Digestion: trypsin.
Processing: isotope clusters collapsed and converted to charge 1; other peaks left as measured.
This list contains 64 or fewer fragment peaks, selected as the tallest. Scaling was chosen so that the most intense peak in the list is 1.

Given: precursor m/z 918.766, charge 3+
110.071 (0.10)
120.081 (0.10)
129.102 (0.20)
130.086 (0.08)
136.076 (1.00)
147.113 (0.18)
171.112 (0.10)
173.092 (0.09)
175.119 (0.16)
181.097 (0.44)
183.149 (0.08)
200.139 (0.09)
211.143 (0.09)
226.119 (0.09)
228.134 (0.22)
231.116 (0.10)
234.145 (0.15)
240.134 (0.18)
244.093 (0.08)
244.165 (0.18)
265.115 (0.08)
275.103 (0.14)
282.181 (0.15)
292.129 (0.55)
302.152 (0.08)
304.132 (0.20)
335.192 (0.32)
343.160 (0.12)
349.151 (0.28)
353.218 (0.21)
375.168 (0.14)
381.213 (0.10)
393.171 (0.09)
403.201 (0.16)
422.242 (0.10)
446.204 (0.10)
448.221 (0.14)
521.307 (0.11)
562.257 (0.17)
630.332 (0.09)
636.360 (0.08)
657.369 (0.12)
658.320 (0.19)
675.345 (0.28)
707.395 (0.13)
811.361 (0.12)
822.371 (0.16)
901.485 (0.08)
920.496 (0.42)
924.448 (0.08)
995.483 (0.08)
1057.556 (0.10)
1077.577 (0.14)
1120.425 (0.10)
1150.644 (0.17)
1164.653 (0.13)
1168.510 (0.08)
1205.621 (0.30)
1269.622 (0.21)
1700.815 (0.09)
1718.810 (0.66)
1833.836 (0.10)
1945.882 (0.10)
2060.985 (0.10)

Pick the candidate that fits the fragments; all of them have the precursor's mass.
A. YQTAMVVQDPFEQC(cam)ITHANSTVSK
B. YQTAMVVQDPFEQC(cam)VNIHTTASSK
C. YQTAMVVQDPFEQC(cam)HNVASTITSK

Candidate C.

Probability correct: 99%
Identified fragments:
147.113	y1 +K
234.145	y2 +S
335.192	y3 +T
636.360	y6 +STI
707.395	y7 +A
920.496	y9 +NV
1057.556	y10 +H
1718.810	y15
1833.836	y16 +D
2060.985	y18 +VQ
292.129	b2 +YQ
393.171	b3 +T
129.102	y1-H2O
130.086	y1-NH3
1700.815	y15-H2O
275.103	b2-NH3
375.168	b3-H2O
446.204	b4-H2O
171.112	internal VA
173.092	internal TA
200.139	internal VQ-CO
228.134	internal VQ
231.116	internal MV
244.093	internal QD
302.152	internal AMV
304.132	internal TAM
343.160	internal VQD
403.201	internal TAMV
110.071	Imm-H
120.081	Imm-F
136.076	Imm-Y